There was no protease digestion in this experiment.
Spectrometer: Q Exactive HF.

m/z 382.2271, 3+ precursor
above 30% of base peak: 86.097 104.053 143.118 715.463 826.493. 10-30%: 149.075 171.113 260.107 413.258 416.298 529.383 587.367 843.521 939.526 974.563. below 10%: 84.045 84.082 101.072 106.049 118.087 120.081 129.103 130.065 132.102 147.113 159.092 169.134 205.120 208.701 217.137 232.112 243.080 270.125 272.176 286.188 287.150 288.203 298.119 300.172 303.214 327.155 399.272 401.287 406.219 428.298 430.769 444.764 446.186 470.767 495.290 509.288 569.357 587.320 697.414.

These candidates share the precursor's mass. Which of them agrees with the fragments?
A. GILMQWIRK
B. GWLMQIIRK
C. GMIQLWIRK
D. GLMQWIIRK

Choose D, GLMQWIIRK.

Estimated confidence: 0.99
Assignments: 84.045 immonium Q-NH3 | 84.082 immonium K-NH3 | 86.097 immonium L/I | 101.072 immonium Q | 104.053 immonium M | 129.103 y1-H2O | 143.118 a2 | 147.113 y1 | 159.092 immonium W | 171.113 b2 | 232.112 internal MQ-CO | 260.107 internal MQ | 272.176 internal WI-CO | 286.188 y2-NH3 | 300.172 internal WI | 303.214 y2 | 399.272 y3-NH3 | 413.258 internal WII | 416.298 y3 | 446.186 internal MQW | 529.383 y4 | 569.357 internal WIIR | 715.463 y5 | 826.493 y6-NH3 | 843.521 y6 | 974.563 y7